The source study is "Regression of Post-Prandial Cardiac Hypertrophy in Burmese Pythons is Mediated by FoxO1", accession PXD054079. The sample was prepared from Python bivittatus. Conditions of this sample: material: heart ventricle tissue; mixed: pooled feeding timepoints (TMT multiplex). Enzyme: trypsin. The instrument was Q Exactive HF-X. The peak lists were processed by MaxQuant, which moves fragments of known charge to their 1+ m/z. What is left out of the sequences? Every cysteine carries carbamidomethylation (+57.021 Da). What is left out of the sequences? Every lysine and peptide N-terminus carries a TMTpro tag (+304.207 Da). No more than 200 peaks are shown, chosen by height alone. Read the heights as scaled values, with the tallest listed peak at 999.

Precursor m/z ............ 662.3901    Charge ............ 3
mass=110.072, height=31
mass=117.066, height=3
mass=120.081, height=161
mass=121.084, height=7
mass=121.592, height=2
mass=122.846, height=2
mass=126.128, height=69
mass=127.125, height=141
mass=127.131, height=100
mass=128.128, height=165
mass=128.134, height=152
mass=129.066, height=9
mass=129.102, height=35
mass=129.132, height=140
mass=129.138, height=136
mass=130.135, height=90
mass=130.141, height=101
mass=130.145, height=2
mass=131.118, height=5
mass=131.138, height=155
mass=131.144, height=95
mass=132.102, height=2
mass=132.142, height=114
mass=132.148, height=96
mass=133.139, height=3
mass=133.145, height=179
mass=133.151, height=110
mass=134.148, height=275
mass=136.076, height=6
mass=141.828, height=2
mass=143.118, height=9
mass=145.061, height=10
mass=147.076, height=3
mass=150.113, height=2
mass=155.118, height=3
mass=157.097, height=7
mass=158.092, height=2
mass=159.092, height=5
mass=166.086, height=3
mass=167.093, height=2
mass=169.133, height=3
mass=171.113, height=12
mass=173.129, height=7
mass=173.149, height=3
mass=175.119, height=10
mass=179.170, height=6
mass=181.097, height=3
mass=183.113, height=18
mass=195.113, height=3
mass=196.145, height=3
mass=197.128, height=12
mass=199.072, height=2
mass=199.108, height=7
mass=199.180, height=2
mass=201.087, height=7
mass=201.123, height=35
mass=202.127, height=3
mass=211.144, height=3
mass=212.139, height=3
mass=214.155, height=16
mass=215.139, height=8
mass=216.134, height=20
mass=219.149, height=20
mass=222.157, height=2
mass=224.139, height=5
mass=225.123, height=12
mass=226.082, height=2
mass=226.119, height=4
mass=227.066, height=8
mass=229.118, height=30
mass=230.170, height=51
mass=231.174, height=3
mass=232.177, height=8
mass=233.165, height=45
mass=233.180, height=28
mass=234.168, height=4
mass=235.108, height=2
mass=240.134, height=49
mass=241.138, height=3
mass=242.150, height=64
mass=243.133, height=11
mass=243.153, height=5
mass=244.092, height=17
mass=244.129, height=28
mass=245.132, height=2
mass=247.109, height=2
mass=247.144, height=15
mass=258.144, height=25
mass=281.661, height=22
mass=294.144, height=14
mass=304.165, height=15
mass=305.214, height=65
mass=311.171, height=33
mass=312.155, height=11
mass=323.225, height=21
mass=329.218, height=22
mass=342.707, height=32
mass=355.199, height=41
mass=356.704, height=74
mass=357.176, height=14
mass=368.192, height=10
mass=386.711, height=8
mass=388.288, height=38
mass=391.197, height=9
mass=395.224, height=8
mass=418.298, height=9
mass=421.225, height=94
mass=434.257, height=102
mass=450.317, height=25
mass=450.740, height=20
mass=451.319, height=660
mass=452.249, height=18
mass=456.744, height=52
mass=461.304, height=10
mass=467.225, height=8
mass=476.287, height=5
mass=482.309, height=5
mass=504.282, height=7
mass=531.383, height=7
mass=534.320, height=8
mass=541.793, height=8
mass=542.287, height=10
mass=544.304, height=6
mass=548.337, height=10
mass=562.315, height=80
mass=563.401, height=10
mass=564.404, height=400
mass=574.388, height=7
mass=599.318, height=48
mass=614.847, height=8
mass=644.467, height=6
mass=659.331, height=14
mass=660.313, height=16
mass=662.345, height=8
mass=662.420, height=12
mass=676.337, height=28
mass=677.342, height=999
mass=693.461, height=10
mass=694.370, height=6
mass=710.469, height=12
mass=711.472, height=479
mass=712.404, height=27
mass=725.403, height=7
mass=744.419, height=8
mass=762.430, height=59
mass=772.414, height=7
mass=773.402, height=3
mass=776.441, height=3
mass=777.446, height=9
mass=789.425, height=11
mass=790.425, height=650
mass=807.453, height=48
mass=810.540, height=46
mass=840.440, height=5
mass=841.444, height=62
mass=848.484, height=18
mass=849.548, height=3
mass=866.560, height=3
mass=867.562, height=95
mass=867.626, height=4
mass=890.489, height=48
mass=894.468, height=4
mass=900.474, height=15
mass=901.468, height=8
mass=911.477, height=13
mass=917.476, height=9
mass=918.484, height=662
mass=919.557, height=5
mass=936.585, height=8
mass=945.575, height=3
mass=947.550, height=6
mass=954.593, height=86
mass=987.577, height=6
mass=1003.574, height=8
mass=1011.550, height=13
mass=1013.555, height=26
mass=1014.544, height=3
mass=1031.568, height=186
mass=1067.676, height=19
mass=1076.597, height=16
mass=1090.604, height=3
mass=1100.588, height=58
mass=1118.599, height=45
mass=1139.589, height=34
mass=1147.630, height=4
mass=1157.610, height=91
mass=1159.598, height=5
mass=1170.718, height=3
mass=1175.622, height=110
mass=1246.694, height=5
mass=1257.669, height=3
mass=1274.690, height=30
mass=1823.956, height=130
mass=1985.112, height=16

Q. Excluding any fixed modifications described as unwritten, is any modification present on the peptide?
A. None.

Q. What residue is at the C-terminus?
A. It is lysine (K).

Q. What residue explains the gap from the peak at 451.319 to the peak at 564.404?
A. Delta = 113.085; match: leucine or isoleucine (L/I) (residue mass 113.084).

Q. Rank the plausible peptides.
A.
#1 EQDLQLSGVFLK - 99%

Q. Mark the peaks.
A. 117.066 [internal SG-CO], 120.081 [imm. F], 121.084 [imm. F+i], 126.128 [reporter ion], 127.125 [reporter ion], 127.131 [reporter ion], 128.128 [reporter ion], 128.134 [reporter ion], 129.102 [internal GV-CO], 129.132 [reporter ion], 129.138 [reporter ion], 130.135 [reporter ion], 130.141 [reporter ion], 130.145 [reporter ion], 131.138 [reporter ion], 131.144 [reporter ion], 132.142 [reporter ion], 132.148 [reporter ion], 133.139 [reporter ion], 133.145 [reporter ion], 133.151 [reporter ion], 134.148 [reporter ion], 145.061 [internal SG], 157.097 [internal GV], 173.129 [internal LS-CO], 183.113 [internal LS-H2O], 201.123 [internal LS], 202.127 [internal LS+i], 214.155 [internal LQ-CO], 219.149 [internal VF-CO], 226.119 [internal SGV-H2O], 229.118 [internal DL], 240.134 [internal LSG-H2O], 241.138 [internal LSG-H2O+i], 242.150 [internal LQ], 243.153 [internal LQ+i], 244.092 [internal QD], 244.129 [internal SGV], 245.132 [internal SGV+i], 247.144 [internal VF], 258.144 [internal LSG], 304.165 [internal GVF], 305.214 [cleaved tag], 357.176 [internal QDL], 391.197 [internal SGVF], 434.257 [b1], 451.319 [y1], 534.320 [a2], 544.304 [b2-H2O], 562.315 [b2], 564.404 [y2], 659.331 [b3-H2O], 660.313 [b3-NH3], 677.342 [b3], 693.461 [y3-H2O], 711.472 [y3], 762.430 [a4], 772.414 [b4-H2O], 773.402 [b4-NH3], 790.425 [b4], 810.540 [y4], 867.562 [y5], 890.489 [a5], 900.474 [b5-H2O], 918.484 [b5], 936.585 [y6-H2O], 954.593 [y6], 1003.574 [a6], 1013.555 [b6-H2O], 1014.544 [b6-NH3], 1031.568 [b6], 1067.676 [y7], 1090.604 [a7], 1100.588 [b7-H2O], 1118.599 [b7], 1147.630 [a8], 1157.610 [b8-H2O], 1175.622 [b8], 1246.694 [a9], 1257.669 [b9-NH3], 1274.690 [b9]